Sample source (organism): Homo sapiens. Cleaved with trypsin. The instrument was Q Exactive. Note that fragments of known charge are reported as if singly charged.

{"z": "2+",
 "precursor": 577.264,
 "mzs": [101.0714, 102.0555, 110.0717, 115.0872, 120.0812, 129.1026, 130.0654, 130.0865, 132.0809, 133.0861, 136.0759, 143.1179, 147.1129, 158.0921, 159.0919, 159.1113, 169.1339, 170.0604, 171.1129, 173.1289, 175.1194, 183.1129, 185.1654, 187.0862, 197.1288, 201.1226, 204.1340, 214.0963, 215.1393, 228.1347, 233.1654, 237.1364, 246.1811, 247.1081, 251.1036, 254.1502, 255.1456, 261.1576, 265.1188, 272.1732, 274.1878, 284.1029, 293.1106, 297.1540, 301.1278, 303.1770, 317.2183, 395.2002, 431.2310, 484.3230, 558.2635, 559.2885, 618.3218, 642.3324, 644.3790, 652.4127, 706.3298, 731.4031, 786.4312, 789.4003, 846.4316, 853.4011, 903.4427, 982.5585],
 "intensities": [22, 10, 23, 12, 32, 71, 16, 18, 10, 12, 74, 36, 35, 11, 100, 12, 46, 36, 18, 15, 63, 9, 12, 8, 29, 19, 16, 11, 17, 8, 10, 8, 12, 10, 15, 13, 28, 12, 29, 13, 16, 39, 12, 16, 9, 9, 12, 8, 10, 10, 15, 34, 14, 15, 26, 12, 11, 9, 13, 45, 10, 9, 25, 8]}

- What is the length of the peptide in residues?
  8 amino acid residues.

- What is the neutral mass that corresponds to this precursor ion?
  M = (m/z − 1.00728) × 2 = 1152.513 Da.

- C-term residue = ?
  Arginine (R)

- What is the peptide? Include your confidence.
  WNFM(ox)QQQR (0.99)

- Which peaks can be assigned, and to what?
  159.0919 [immonium W], 175.1194 [y1], 789.4003 [y6-CH4SO], 284.1029 [b2-NH3], 559.2885 [y4], 120.0812 [immonium F], 903.4427 [y7-CH4SO], 101.0714 [immonium Q], 642.3324 [y5-CH4SO], 706.3298 [y5], 158.0921 [y1-NH3], 431.2310 [y3], 853.4011 [y6], 303.1770 [y2], 301.1278 [b2]

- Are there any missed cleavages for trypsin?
  No missed cleavages.

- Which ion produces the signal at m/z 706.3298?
  The peak at m/z 706.3298 is assigned to y5, which represents the last 5 residues (MQQQR), charge 1+.

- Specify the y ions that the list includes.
  y1, y2, y3, y4, y5 and y6.

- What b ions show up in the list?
  b2.